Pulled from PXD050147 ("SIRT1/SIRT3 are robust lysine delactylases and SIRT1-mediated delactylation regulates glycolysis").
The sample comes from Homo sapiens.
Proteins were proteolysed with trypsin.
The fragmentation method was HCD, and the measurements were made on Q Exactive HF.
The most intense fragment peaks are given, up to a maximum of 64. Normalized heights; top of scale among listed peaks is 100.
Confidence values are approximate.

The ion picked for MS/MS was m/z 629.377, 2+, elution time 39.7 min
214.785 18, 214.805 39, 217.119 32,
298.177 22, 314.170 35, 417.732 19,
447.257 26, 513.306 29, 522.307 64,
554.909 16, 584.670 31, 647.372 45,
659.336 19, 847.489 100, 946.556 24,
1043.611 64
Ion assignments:
y4 447.257
y5 647.372
y7 847.489
y8 946.556
y9 1043.611
y9 2+ 522.307
y9-H2O 2+ 513.306
internal TPV 298.177
Top hit: ITPVTVK[+72.0211]AQTK (confidence 75%)